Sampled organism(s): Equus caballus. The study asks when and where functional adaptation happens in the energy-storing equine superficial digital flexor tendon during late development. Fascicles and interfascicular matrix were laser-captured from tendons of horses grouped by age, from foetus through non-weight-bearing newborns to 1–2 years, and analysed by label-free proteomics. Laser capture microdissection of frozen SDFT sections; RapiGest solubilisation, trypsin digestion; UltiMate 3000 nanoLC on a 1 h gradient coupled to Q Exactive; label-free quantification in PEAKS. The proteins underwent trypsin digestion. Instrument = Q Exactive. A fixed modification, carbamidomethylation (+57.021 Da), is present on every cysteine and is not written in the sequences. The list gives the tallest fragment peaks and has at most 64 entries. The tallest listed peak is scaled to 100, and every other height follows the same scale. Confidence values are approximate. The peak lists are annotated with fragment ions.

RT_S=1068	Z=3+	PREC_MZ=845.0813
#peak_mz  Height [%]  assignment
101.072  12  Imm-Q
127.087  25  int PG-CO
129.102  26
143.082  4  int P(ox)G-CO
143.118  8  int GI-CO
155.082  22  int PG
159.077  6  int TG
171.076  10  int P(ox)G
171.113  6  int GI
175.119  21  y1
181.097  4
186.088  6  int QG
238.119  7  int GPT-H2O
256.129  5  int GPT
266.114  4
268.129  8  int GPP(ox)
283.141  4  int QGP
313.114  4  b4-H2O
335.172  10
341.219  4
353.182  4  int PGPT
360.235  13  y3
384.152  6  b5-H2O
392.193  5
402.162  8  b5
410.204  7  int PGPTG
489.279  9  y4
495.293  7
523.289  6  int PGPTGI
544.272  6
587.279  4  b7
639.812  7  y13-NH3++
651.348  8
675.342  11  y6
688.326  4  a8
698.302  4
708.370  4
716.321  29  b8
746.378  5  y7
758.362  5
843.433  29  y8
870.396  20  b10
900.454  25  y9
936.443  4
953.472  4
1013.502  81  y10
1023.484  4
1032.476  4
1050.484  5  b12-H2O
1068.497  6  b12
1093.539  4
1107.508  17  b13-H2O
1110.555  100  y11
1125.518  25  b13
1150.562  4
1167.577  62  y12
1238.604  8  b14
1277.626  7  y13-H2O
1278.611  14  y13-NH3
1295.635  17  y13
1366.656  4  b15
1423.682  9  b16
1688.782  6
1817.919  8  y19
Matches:
  GDTGAKGEPGPTGIQGPP(ox)GPAGEEGKR (confidence 0.75)
  another sequence or form (confidence 0.25)